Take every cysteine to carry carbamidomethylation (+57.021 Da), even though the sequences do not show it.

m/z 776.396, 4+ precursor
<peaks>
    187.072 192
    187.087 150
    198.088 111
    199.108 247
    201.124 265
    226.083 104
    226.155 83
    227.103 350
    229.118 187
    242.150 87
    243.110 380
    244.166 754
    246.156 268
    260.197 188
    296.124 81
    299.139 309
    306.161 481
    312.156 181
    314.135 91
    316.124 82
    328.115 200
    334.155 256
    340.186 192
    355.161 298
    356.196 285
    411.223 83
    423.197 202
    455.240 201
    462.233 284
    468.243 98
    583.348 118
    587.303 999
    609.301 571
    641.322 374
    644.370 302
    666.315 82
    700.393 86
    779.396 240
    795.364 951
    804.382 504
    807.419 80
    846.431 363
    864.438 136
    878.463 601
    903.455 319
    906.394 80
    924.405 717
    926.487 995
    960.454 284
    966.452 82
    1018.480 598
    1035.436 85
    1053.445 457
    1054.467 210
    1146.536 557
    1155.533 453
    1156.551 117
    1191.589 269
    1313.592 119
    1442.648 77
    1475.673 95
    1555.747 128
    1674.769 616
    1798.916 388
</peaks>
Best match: LPEQPVDVPSEIADSSMTRPQELPELPK, good
Modified residues: none; Molecular formula: C135H220N34O47S; Calculated mass: 3101.5591 Da; Explained intensity: 19%; Protein: Protein SON (SON, P18583); Neutral mass: 3101.555 Da; Order not shown by the fragments: L1-E3, P5-D7, P9-E11, D14-L23, P24-L26, P27-K28
Peak assignments:
<peaks>
    187.072 192 none
    187.087 150 none
    198.088 111 none
    199.108 247 none
    201.124 265 none
    226.083 104 none
    226.155 83 y2-H2O
    227.103 350 none
    229.118 187 none
    242.150 87 none
    243.110 380 none
    244.166 754 y2
    246.156 268 none
    260.197 188 none
    296.124 81 none
    299.139 309 none
    306.161 481 none
    312.156 181 none
    314.135 91 none
    316.124 82 none
    328.115 200 none
    334.155 256 none
    340.186 192 b3
    355.161 298 none
    356.196 285 none
    411.223 83 none
    423.197 202 none
    455.240 201 none
    462.233 284 none
    468.243 98 b4
    583.348 118 y5
    587.303 999 none
    609.301 571 none
    641.322 374 none
    644.370 302 none
    666.315 82 none
    700.393 86 none
    779.396 240 b7
    795.364 951 none
    804.382 504 none
    807.419 80 none
    846.431 363 none
    864.438 136 y15(2+)
    878.463 601 b8
    903.455 319 none
    906.394 80 none
    924.405 717 none
    926.487 995 none
    960.454 284 none
    966.452 82 none
    1018.480 598 b19-NH3(2+)
    1035.436 85 none
    1053.445 457 none
    1054.467 210 none
    1146.536 557 none
    1155.533 453 none
    1156.551 117 none
    1191.589 269 b11
    1313.592 119 none
    1442.648 77 none
    1475.673 95 none
    1555.747 128 none
    1674.769 616 none
    1798.916 388 y16
</peaks>

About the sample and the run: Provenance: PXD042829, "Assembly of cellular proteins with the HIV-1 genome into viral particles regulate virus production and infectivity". The biological source of the sample is Homo sapiens. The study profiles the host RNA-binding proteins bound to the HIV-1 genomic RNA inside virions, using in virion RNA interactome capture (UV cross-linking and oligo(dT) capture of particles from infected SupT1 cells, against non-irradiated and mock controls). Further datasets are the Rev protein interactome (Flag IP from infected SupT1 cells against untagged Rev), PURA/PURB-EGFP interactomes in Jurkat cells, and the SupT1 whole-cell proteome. Experimental condition: strain: SupT1; material: whole-cell lysate; dataset: whole-cell proteome. The protein sample was treated with trypsin for digestion. Tandem mass spectra were obtained on Q Exactive. These are deconvoluted peaks, so an ion of higher charge, the precursor included, can appear at its 1+ m/z.